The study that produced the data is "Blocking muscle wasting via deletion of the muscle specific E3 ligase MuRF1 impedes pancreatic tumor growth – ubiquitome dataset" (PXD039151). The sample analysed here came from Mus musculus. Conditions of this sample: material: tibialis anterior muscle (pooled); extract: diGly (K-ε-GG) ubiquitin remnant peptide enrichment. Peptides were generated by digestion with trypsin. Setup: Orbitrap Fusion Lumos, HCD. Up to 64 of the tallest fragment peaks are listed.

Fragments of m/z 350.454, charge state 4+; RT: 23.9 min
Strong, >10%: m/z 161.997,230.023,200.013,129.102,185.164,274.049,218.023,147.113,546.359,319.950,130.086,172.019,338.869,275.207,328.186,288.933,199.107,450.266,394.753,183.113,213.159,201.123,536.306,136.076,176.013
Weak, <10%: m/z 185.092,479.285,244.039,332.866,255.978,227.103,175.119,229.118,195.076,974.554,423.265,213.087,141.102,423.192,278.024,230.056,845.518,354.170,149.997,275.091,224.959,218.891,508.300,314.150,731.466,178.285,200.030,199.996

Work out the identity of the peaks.
147.113: y(1) | 275.207: y(2) | 546.359: y(5) | 394.753: y(6)^2 | 845.518: y(7) | 423.265: y(7)^2 | 974.554: y(8) | 536.306: y(9)^2 | 213.159: b(2) | 328.186: b(3) | 129.102: y(1)-H2O | 130.086: y(1)-NH3 | 185.164: a(2)

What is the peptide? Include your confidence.
VLDPEGK(+114.04)GTIKK
ID confidence: very high, 99%

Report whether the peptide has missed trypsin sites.
1 skipped, after K11.

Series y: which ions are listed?
y1, y2, y5, y6, y7, y8 and y9.